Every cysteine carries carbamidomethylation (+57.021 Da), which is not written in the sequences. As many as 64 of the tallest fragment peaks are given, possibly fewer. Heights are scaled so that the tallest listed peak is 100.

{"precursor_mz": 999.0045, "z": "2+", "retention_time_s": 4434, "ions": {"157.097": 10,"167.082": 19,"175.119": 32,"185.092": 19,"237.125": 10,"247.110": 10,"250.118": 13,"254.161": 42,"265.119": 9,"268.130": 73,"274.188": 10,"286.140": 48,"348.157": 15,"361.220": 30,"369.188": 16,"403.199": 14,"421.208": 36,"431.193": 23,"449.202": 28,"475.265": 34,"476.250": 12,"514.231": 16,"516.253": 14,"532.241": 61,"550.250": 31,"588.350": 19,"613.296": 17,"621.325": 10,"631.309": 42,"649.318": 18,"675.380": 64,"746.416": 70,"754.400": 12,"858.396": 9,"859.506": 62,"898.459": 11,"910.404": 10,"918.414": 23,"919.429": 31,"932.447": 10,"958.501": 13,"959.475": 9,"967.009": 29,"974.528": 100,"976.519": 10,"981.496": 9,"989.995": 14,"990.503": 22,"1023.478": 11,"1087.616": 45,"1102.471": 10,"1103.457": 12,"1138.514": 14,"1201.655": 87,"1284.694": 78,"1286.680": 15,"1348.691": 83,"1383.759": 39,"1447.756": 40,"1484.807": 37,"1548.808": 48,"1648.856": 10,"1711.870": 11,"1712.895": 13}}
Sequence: PSTYTVM[Oxidation]NLDLASLNSVR - 99%
Calculated mass: 1995.9935 Da
Precursor mass error: +0.5 ppm
Explained intensity: 82%
Cleavages seen: 16 of 17
Cleavage: one end was not made by the enzyme
Peak labels: 974.53 (y9), 1201.66 (y11), 1348.69 (y12), 1284.69 (y12-CH4SO), 268.13 (b3-H2O), 746.42 (y7), 675.38 (y6), 859.51 (y8), 532.24 (b5-H2O), 286.14 (b3), 1548.81 (y14), 1087.62 (y10), 631.31 (b6-H2O), 1447.76 (y13), 1383.76 (y13-CH4SO), 1484.81 (y14-CH4SO), 421.21 (a4), 475.27 (y4), 175.12 (y1), 550.25 (b5), 361.22 (y3), 967.01 (prec-CH4SO++), 449.20 (b4), 431.19 (b4-H2O), 990.50 (prec-NH3++), 185.09 (b2), 588.35 (y5), 167.08 (b2-H2O), 649.32 (b6), 348.16 (internal TVM[Oxidation]), 1138.51 (b10), 990.00 (prec-H2O++), 1711.87 (y15), 1023.48 (b9), 898.46 (y16-NH3++), 247.11 (internal VM[Oxidation]), 910.40 (b8), 621.33 (a6), 237.13 (internal TY-CO), 274.19 (y2), 157.10 (a2), 265.12 (internal TY)

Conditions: The sample is from Ectocarpus siliculosus. The sample: strain: Ec32; material: histones from isolated nuclei; extract: acid-extracted histones, SDS-PAGE gel band, protease digest. Protein digestion was performed with trypsin. Spectra from Q Exactive HF-X, fragmentation method HCD.